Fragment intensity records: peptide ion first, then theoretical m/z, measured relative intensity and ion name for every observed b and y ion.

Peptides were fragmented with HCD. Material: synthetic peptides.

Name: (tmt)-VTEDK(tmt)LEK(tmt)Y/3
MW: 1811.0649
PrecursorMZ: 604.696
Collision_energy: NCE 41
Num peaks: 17
182.081 4 y1
329.239 60 b1
430.286 20 b2
516.310 18 b5++
539.339 56 y2
559.329 22 b3
569.865 60 y5++
572.853 15 b6++
627.379 13 y6++
637.374 26 b7++
668.382 50 y3
674.356 100 b4
691.900 7 y7++
742.424 34 y8++
781.466 35 y4
1273.740 4 b7
1483.841 13 y8

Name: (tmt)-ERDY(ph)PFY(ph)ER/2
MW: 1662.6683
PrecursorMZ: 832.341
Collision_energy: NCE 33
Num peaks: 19
175.119 73 y1
304.162 19 y2
359.213 25 b1
515.314 24 b2
547.191 11 y3
559.250 5 b6++
630.341 100 b3
653.239 15 y8++
680.764 7 b7++
694.260 2 y4
745.286 20 b8++
791.312 38 y5
873.371 20 b4
1034.342 49 y6
1117.492 4 b6
1149.369 8 y7
1305.470 3 y8
1360.521 2 b7
1489.564 8 b8

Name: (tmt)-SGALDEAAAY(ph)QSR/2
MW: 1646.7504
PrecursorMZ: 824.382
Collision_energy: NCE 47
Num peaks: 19
175.119 93 y1
262.151 34 y2
317.202 47 b1
374.224 60 b2
388.160 2 y6++
390.210 17 y3
445.261 82 b3
558.345 39 b4
633.239 6 y4
673.372 100 b5
704.276 7 y5
802.414 60 b6
846.351 11 y7
873.452 35 b7
944.489 18 b8
975.393 9 y8
1015.526 7 b9
1090.420 3 y9
1331.563 1 y12

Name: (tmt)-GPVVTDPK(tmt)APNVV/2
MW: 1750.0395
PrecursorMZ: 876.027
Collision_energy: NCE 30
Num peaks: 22
287.192 11 b1
384.244 1 b2
428.250 7 y4
483.313 10 b3
499.287 2 y5
582.381 14 b4
626.887 18 b8++
662.405 49 b9++
683.429 5 b5
710.932 2 b10++
732.935 2 y12++
767.953 23 b11++
798.456 100 b6
817.488 32 b12++
856.545 1 y6
953.598 79 y7
1068.625 4 y8
1169.673 8 y9
1252.767 3 b8
1268.741 3 y10
1323.804 4 b9
1464.862 2 y12

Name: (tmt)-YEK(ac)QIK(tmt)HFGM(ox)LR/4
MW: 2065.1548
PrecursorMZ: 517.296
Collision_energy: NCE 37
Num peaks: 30
175.119 52 y1
288.203 22 y2
346.694 82 b3++
378.553 8 y7+++
388.697 29 y6++
393.234 24 b1
410.724 23 b4++
416.248 6 y8+++
430.932 6 b6+++
435.238 3 y3
476.619 100 b7+++
492.260 43 y4
515.636 5 y10+++
522.276 51 b2
525.641 22 b8+++
544.648 22 b9+++
558.650 4 y11+++
567.326 36 y7++
593.660 10 b10+++
623.868 14 y8++
639.328 27 y5
645.895 93 b6++
687.898 6 y9++
692.382 48 b3
714.424 16 b7++
772.950 3 y10++
776.387 16 y6
820.440 42 b4
837.472 3 y11++
933.524 6 b5

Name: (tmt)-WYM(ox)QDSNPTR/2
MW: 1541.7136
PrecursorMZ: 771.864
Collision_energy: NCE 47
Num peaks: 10
175.119 65 y1
276.167 9 y2
373.219 28 y3
416.250 70 b1
487.262 15 y4
574.294 100 y5
579.313 35 b2
689.321 4 y6
726.348 5 b3
817.380 7 y7

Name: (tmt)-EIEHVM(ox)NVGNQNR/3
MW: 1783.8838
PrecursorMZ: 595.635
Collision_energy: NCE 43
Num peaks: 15
175.119 13 y1
289.162 3 y2
359.213 55 b1
369.703 29 b4++
417.220 3 y3
419.237 2 b5++
472.297 40 b2
492.755 1 b6++
531.263 2 y4
588.285 15 y5
601.339 100 b3
687.353 7 y6
738.398 13 b4
801.396 8 y7
837.467 1 b5